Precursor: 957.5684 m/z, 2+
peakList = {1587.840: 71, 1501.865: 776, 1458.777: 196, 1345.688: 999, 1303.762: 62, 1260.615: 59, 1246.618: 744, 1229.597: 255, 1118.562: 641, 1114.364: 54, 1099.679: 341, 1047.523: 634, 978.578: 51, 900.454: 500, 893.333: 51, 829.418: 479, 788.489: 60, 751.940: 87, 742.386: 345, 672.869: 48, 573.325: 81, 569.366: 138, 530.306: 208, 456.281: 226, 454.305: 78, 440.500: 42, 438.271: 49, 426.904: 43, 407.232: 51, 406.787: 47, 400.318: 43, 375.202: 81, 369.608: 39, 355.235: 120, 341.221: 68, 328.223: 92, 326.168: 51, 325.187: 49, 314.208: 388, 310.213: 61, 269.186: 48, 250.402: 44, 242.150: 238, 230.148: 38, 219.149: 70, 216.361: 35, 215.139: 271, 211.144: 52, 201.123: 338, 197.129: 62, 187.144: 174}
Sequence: SILVPTGFPLTTGLGLSLK
Match probability: 90%
Alternatives: none found
Elemental formula: C90H152N20O25
Intensity explained: 21%
Bond coverage: 6 of 18
Protein match: Putative uncharacterized protein YHR045W (YHR045W, P38775)
Location: 60-78
Organism: Saccharomyces cerevisiae
Observed mass: 1913.122 Da
Explained peaks: 788.49 (y8), 1099.68 (y11), 1303.76 (y13), 1501.87 (y15), 201.12 (b2), 314.21 (b3), 310.21 (int LVP), 341.22 (int GLGL)

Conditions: Sample: Saccharomyces cerevisiae. Sample details: material: affinity pull-down eluate. Proteins were proteolysed with trypsin. MS used: Orbitrap Fusion Lumos. Processing: isotope clusters collapsed and converted to charge 1; other peaks left as measured.